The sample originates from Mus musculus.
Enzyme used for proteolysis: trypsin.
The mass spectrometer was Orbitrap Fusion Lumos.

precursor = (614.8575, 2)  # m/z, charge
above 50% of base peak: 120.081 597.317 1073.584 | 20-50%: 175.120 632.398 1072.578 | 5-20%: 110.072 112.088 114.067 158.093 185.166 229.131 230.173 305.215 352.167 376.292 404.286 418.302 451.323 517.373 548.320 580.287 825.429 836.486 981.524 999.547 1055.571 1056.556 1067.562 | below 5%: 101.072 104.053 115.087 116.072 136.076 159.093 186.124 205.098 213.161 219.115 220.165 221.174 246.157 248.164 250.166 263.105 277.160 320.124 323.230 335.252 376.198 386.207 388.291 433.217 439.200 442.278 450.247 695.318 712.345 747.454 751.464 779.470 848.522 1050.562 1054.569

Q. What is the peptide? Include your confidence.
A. [+304.2071]-VIDFGFAR
Estimated confidence: almost certain
Next best: none found

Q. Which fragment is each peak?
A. 175.120 -> y1, 246.157 -> y2, 450.247 -> y4, 597.317 -> y5, 712.345 -> y6, 825.429 -> y7, 404.286 -> b1, 517.373 -> b2, 632.398 -> b3, 779.470 -> b4, 836.486 -> b5, 158.093 -> y1-NH3, 229.131 -> y2-NH3, 376.198 -> y3-NH3, 433.217 -> y4-NH3, 580.287 -> y5-NH3, 695.318 -> y6-NH3, 376.292 -> a1, 205.098 -> FG internal, 219.115 -> FA internal, 263.105 -> DF internal, 320.124 -> DFG internal, 352.167 -> FGF internal, 112.088 -> imm. R-NH3, 120.081 -> imm. F, 305.215 -> intact tag